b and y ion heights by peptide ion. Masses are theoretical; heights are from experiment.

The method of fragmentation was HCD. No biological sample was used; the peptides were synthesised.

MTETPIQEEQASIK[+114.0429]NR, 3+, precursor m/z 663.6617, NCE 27
175.119 (11%) "y1"
233.095 (29%) "b2"
289.162 (12%) "y2"
322.696 (2%) "y4(2+)"
362.138 (9%) "b3"
366.212 (4%) "y5(2+)"
401.730 (3%) "y6(2+)"
463.186 (20%) "b4"
531.300 (32%) "y3"
560.238 (3%) "b5"
594.802 (2%) "y9(2+)"
644.384 (16%) "y4"
658.831 (10%) "y10(2+)"
673.323 (8%) "b6"
715.373 (5%) "y11(2+)"
731.416 (51%) "y5"
763.900 (100%) "y12(2+)"
801.381 (6%) "b7"
802.453 (41%) "y6"
814.424 (36%) "y13(2+)"
878.945 (12%) "y14(2+)"
929.469 (10%) "y15(2+)"
930.512 (25%) "y7"
1059.554 (15%) "y8"
1188.597 (16%) "y9"
1316.655 (9%) "y10"
1526.792 (2%) "y12"

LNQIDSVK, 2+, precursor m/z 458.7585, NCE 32
147.113 (33%) "y1"
228.134 (30%) "b2"
246.181 (10%) "y2"
333.213 (33%) "y3"
356.193 (16%) "b3"
448.240 (74%) "y4"
561.324 (66%) "y5"
689.383 (73%) "y6"
803.426 (100%) "y7"

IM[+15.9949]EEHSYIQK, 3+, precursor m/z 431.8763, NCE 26
147.113 (16%) "y1"
261.127 (4%) "b2"
275.171 (8%) "y2"
328.639 (9%) "b5(2+)"
372.155 (5%) "b6(2+)"
388.208 (7%) "y6(2+)"
388.255 (7%) "y3"
390.169 (2%) "b3"
452.730 (5%) "y7(2+)"
453.687 (5%) "b7(2+)"
510.229 (2%) "b8(2+)"
517.251 (21%) "y8(2+)"
519.212 (2%) "b4"
551.319 (7%) "y4"
590.769 (100%) "y9(2+)"
638.351 (21%) "y5"
743.303 (2%) "b6"
775.410 (7%) "y6"
904.452 (4%) "y7"
906.366 (16%) "b7"
1019.450 (4%) "b8"

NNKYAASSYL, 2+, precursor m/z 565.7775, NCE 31
132.102 (70%) "y1"
229.093 (15%) "b2"
295.165 (100%) "y2"
331.666 (7%) "b6(2+)"
357.188 (12%) "b3"
375.182 (3%) "b7(2+)"
382.197 (8%) "y3"
469.229 (4%) "y4"
520.251 (17%) "b4"
591.289 (26%) "b5"
662.326 (26%) "b6"
749.358 (18%) "b7"
774.367 (7%) "y7"
836.390 (69%) "b8"
902.462 (10%) "y8"
999.453 (14%) "b9"

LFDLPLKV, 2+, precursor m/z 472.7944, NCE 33
118.086 (2%) "y1"
246.181 (55%) "y2"
261.160 (23%) "b2"
359.265 (5%) "y3"
376.187 (43%) "b3"
456.318 (100%) "y4"
569.402 (32%) "y5"
586.324 (6%) "b5"
684.429 (48%) "y6"
831.497 (40%) "y7"

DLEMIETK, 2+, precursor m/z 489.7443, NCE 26
147.113 (2%) "y1"
229.118 (38%) "b2"
248.160 (14%) "y2"
358.161 (15%) "b3"
377.203 (10%) "y3"
432.231 (3%) "y7(2+)"
489.201 (3%) "b4"
490.287 (17%) "y4"
602.285 (1%) "b5"
621.328 (43%) "y5"
750.370 (100%) "y6"

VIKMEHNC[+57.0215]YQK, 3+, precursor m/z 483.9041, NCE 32
147.113 (16%) "y1"
213.160 (12%) "b2"
275.171 (5%) "y2"
369.702 (1%) "b6(2+)"
425.187 (10%) "y6(2+)"
426.723 (2%) "b7(2+)"
438.235 (6%) "y3"
472.295 (1%) "b4"
489.709 (3%) "y7(2+)"
506.739 (3%) "b8(2+)"
555.229 (24%) "y8(2+)"
588.270 (1%) "b9(2+)"
598.265 (9%) "y4"
619.276 (100%) "y9(2+)"
675.818 (30%) "y10(2+)"
712.308 (16%) "y5"
738.397 (1%) "b6"
849.367 (13%) "y6"
978.410 (13%) "y7"
1109.450 (18%) "y8"

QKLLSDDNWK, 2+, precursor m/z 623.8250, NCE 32
147.113 (19%) "y1"
257.161 (7%) "b2"
333.192 (23%) "y2"
370.245 (24%) "b3"
447.235 (26%) "y3"
483.329 (3%) "b4"
559.796 (13%) "y9(2+)"
562.262 (26%) "y4"
677.289 (21%) "y5"
764.321 (100%) "y6"
800.415 (1%) "b7"
877.405 (79%) "y7"
914.458 (2%) "b8"
990.489 (88%) "y8"
1100.537 (3%) "b9"
1118.584 (4%) "y9"

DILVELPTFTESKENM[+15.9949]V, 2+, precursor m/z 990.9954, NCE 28
229.118 (36%) "b2"
265.122 (6%) "y2"
342.202 (100%) "b3"
379.165 (3%) "y3"
441.271 (42%) "b4"
570.313 (80%) "b5"
636.302 (6%) "y5"
649.800 (16%) "y11(2+)"
683.397 (31%) "b6"
706.342 (11%) "y12(2+)"
723.334 (12%) "y6"
780.450 (1%) "b7"
820.398 (2%) "y14(2+)"
852.377 (8%) "y7"
876.940 (3%) "y15(2+)"
932.456 (2%) "b16(2+)"
953.424 (15%) "y8"
1028.566 (1%) "b9"
1100.493 (7%) "y9"
1201.541 (4%) "y10"
1298.593 (97%) "y11"
1411.677 (11%) "y12"
1540.720 (4%) "y13"